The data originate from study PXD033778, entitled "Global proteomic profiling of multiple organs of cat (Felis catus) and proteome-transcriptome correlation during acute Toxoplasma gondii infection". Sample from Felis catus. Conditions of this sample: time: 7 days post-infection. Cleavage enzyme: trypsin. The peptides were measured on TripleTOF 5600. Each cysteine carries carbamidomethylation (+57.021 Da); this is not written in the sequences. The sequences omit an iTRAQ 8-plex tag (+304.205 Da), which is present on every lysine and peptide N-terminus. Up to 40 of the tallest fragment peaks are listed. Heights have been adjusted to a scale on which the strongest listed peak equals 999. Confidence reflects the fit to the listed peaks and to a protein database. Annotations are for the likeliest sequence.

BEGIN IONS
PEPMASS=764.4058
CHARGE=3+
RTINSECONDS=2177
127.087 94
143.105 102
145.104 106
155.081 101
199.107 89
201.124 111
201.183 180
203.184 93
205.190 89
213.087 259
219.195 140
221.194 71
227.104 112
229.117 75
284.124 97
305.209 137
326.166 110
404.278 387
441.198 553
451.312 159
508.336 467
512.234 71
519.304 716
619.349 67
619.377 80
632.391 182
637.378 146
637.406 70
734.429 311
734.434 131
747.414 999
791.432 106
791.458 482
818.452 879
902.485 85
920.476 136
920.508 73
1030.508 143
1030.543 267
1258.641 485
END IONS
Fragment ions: y1 at 451.312, y2 at 508.336, y3 at 637.378, y4 at 734.434, y5 at 791.458, y6 at 920.508, b1 at 404.278, b2 at 519.304, b3 at 632.391, b4 at 747.414, b5 at 818.452, b7 at 1030.543, b9 at 1258.641, y3-18 at 619.377, y6-18 at 902.485, internal GP-28 at 127.087, internal GP at 155.081, internal PE-28 at 199.107, internal DI-28 at 201.124, internal PD at 213.087, internal PE at 227.104, internal DI at 229.117, internal DAP at 284.124, internal PDLD at 441.198, tag ion at 305.209
Putative peptide: VDIDAPDLDIEGPEGK [very high, 99%]
Chemical formula: C86[13C]14H163N23[15N]2O35
Mass error: -8.6 ppm
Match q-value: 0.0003
Precursor neutral mass: 2290.196 Da